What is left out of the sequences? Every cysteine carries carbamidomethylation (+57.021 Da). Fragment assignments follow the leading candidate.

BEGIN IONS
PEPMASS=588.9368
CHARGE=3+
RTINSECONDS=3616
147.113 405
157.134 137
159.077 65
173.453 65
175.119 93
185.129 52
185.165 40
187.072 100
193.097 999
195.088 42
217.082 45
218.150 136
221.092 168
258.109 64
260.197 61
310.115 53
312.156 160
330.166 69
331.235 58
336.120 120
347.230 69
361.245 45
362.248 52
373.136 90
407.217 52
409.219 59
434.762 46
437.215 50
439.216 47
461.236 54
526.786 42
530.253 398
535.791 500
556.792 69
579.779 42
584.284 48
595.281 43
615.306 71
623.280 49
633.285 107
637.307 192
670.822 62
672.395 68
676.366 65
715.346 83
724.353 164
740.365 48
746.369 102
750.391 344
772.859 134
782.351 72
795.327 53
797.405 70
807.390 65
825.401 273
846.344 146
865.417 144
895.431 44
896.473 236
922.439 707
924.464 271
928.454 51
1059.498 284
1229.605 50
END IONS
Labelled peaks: 193.097 -> a2 | 922.439 -> y8 | 530.253 -> y9++ | 750.391 -> y6 | 1059.498 -> y9 | 637.307 -> y5 | 221.092 -> b2 | 865.417 -> y7 | 772.859 -> y14++ | 336.120 -> b3 | 187.072 -> DA internal | 175.119 -> y1 | 373.136 -> DAEG internal | 715.346 -> y13++ | 615.306 -> y11++ | 159.077 -> DA-CO internal | 258.109 -> AEG internal | 670.822 -> y12-H2O++ | 310.115 -> HGD internal | 1229.605 -> y11 | 437.215 -> EGLH internal | 195.088 -> HG internal
Sequence: GYDAEGLHGDIGQNYR
Confidence: secure
Monoisotopic mass: 1763.7863 Da; Precursor mass error: +1.3 ppm; Matched intensity: 50%; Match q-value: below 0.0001; Observed mass: 1763.789 Da; Order not shown by the fragments: G1-Y2, A4-E5, G6-L7, G12-Y15

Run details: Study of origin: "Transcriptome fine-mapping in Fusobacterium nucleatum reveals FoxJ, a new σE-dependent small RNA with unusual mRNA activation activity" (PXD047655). Sample from Fusobacterium nucleatum subsp. nucleatum ATCC 23726. Sample conditions: strain: ATCC 23726; material: cells; genome: NZ_CP028109.1. Cleavage enzyme: trypsin. Instrument = Orbitrap Fusion; fragmentation = HCD.